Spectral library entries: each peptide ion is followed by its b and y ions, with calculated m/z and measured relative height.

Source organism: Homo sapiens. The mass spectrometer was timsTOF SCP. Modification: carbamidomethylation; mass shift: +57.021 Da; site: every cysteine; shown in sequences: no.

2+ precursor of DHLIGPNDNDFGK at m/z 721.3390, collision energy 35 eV
253.0931 (100) b2, 366.1772 (70) b3, 466.2296 (37) y4, 479.2613 (39) b4
536.2827 (37) b5, 862.4053 (34) b8, 906.3952 (52) y8, 963.4166 (40) y9
1076.5007 (54) y10, 1189.5848 (18) y11

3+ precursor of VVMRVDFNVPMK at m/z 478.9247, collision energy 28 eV
278.1533 (69) y2, 375.2061 (50) y3, 474.2745 (24) y4, 481.2498 (22) b8²⁺
553.2948 (42) y9²⁺, 588.3174 (15) y5, 618.8150 (100) y10²⁺, 668.3492 (69) y11²⁺
700.3810 (13) b6, 735.3858 (41) y6, 847.4495 (11) b7, 850.4128 (17) y7
961.4924 (30) b8

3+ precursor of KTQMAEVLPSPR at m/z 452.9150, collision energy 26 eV
358.2085 (64) b3, 359.2037 (59) y3, 399.2294 (56) y7²⁺, 456.2565 (100) y4
489.2490 (39) b4, 560.2861 (56) b5, 569.3406 (63) y5, 668.4090 (18) y6
689.3287 (56) b6, 788.3971 (24) b7

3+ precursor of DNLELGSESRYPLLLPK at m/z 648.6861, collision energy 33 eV
357.2496 (20) y3, 470.3337 (13) y4, 472.2038 (25) b4, 585.2878 (21) b5
680.3852 (36) y12²⁺, 736.9272 (100) y13²⁺, 801.4485 (38) y14²⁺, 843.5339 (22) y7
857.9905 (37) y15²⁺, 945.4160 (18) b9

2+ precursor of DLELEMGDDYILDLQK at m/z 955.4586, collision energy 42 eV
229.1183 (57) b2, 358.1609 (100) b3, 388.2554 (51) y3, 471.2449 (90) b4
503.2824 (93) y4, 600.2875 (61) b5, 616.3665 (48) y5, 729.4505 (32) y6
731.3280 (28) b6, 788.3495 (51) b7, 892.5139 (22) y7, 903.3764 (7) b8
1007.5408 (16) y8, 1122.5677 (35) y9, 1179.5892 (25) y10, 1181.4667 (51) b10
1310.6296 (6) y11, 1439.6722 (12) y12, 1552.7563 (31) y13

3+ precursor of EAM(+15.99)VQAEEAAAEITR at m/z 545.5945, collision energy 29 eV
348.1224 (81) b3, 389.2507 (100) y3, 430.7273 (38) y8²⁺, 447.1908 (26) b4
518.2933 (80) y4, 575.2494 (41) b5, 589.3304 (59) y5, 646.2865 (33) b6
660.3675 (92) y6, 731.4046 (18) y7, 775.3291 (17) b7, 860.4472 (48) y8
904.3717 (50) b8, 975.4088 (40) b9, 989.4898 (5) y9, 1060.5270 (37) y10

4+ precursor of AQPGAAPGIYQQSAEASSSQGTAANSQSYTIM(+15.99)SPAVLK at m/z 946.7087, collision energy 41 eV
297.1557 (53) b3, 425.2143 (42) b5, 437.7570 (100) y8²⁺, 488.2808 (66) y9²⁺
496.2514 (29) b6, 527.3552 (49) y5, 614.3872 (50) y6, 761.4226 (36) y7
763.4097 (23) b9, 777.8953 (40) y14²⁺, 874.5067 (17) y8, 975.5543 (36) y9
1079.0282 (6) y21²⁺, 1138.6177 (77) y10

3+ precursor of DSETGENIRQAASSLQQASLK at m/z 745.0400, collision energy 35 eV
332.1088 (44) b3, 347.2289 (22) y3, 394.2372 (26) y7²⁺, 418.2660 (30) y4
433.1565 (82) b4, 437.7533 (17) y8²⁺, 481.2693 (16) y9²⁺, 490.1780 (14) b5
501.7280 (27) b9²⁺, 516.7878 (27) y10²⁺, 546.3246 (34) y5, 552.3064 (20) y11²⁺
565.7573 (14) b10²⁺, 601.2758 (49) b11²⁺, 616.3357 (14) y12²⁺, 619.2206 (22) b6
636.7944 (23) b12²⁺, 674.3832 (82) y6, 680.3104 (26) b13²⁺, 694.3862 (32) y13²⁺
723.8264 (10) b14²⁺, 733.2635 (8) b7, 750.9283 (17) y14²⁺, 780.3685 (13) b15²⁺
787.4672 (11) y7, 807.9497 (40) y15²⁺, 846.3476 (14) b8, 872.4710 (14) y16²⁺
874.4993 (66) y8, 900.9818 (100) y17²⁺, 908.4270 (11) b17²⁺, 943.9456 (12) b18²⁺
951.5056 (88) y18²⁺, 961.5313 (27) y9, 987.4616 (13) b19²⁺, 1002.4487 (12) b9
1016.0269 (32) y19²⁺, 1032.5684 (41) y10, 1044.0037 (23) b20²⁺, 1059.5430 (7) y20²⁺
1103.6055 (5) y11, 1130.5072 (10) b10, 1201.5443 (13) b11, 1231.6641 (3) y12
1272.5815 (14) b12, 1359.6135 (3) b13

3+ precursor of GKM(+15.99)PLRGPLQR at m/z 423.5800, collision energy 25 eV
303.1775 (26) y2, 333.1591 (22) b3, 363.7221 (37) y6²⁺, 420.2641 (35) y7²⁺
468.7905 (100) y8²⁺, 513.3143 (36) y4, 542.3082 (77) y9²⁺, 570.3358 (23) y5

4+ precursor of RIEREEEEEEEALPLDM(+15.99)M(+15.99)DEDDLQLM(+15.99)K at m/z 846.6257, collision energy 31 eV
294.1482 (85) y2, 407.2323 (79) y3, 471.7356 (100) b7²⁺, 535.2908 (100) y4
635.2705 (79) y10²⁺, 763.4019 (82) y6, 766.3017 (28) y12²⁺, 821.8814 (100) b13²⁺
870.4078 (34) b14²⁺, 871.3701 (54) y14²⁺, 878.4288 (36) y7, 926.9498 (83) b15²⁺
984.4633 (49) b16²⁺, 1007.4714 (34) y8, 1057.9810 (69) b17²⁺, 1122.4983 (6) y9
1200.5491 (40) b9

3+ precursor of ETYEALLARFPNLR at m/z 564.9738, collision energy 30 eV
231.0975 (51) b2, 437.2563 (56) y7²⁺, 499.2987 (39) y4, 550.3404 (48) y9²⁺
585.8589 (100) y10²⁺, 594.2406 (36) b5, 650.3802 (79) y11²⁺, 731.9119 (43) y12²⁺

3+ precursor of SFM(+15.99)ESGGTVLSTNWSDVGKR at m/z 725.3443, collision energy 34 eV
303.2139 (59) y2, 360.2354 (71) y3, 382.1431 (49) b3, 424.2247 (97) y7²⁺
459.3038 (54) y4, 511.1857 (66) b4, 531.7700 (57) y9²⁺, 574.3307 (78) y5
598.2177 (45) b5, 631.8280 (91) y11²⁺, 661.3628 (46) y6, 760.3968 (100) y14²⁺
788.9075 (49) y15²⁺, 813.3083 (66) b8, 832.4235 (60) y16²⁺, 847.4421 (30) y7
896.9448 (52) y17²⁺, 912.3768 (18) b9, 961.4850 (30) y8, 970.4625 (45) y18²⁺
1062.5327 (46) y9, 1149.5647 (43) y10

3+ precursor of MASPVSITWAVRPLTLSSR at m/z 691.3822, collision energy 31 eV
387.1697 (87) b4, 486.2381 (63) b5, 550.3328 (86) y10²⁺, 643.3724 (96) y11²⁺
650.3475 (100) b12²⁺, 686.3542 (41) b7, 693.8962 (81) y12²⁺, 773.4516 (72) y7
793.9543 (77) y14²⁺, 843.4885 (98) y15²⁺, 892.0149 (78) y16²⁺, 935.5309 (100) y17²⁺
973.4811 (53) b9

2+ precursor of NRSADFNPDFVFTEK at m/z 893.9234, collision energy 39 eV
377.2031 (65) y3, 524.2715 (71) y4, 544.2474 (100) b5, 623.3399 (81) y5
691.3158 (54) b6, 770.4083 (36) y6, 805.3588 (35) b7, 982.4880 (61) y8
1017.4385 (28) b9, 1164.5068 (51) b10, 1243.5994 (49) y10, 1263.5753 (88) b11